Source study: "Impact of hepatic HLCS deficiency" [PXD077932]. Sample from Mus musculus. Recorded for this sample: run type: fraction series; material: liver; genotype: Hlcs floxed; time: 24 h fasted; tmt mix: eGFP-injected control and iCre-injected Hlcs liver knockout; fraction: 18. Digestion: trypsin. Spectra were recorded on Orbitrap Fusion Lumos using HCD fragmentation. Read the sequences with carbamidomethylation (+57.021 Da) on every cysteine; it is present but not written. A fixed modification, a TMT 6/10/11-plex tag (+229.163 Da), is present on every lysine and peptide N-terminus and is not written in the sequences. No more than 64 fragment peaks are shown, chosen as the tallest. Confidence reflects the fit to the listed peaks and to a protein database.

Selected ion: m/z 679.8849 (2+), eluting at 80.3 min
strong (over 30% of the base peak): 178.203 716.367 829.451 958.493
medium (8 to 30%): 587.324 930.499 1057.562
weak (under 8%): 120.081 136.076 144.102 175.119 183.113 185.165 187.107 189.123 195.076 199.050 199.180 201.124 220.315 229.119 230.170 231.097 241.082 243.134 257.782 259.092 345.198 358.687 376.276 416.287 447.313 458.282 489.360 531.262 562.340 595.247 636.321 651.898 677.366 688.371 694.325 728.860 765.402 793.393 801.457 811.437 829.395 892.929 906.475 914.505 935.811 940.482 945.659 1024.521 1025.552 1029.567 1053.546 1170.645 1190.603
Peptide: DLEELEVILG - secure
Modified residues: only the fixed ones
Molecular formula: C58[13C]4H104N11[15N]O21
Intensity explained: 68%
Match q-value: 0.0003
Protein match: Regulator of microtubule dynamics protein 3 (Rmdn3, Q3UJU9)
Taxon: Mus musculus
Stretches of unproven order: L9-G10
Matched peaks: 958.49 b(6), 716.37 b(4), 829.45 b(5), 1057.56 b(7), 587.32 b(3), 930.50 a(6), 458.28 b(2), 230.17 tag ion, 1029.57 a(7), 801.46 a(5), 243.13 LE internal, 189.12 y(2), 688.37 a(4), 345.20 b(1), 811.44 b(5)-H2O, 229.12 EV internal, 241.08 EE-H2O internal, 201.12 EV-CO internal, 259.09 EE internal, 940.48 b(6)-H2O, 1170.65 b(8), 231.10 EE-CO internal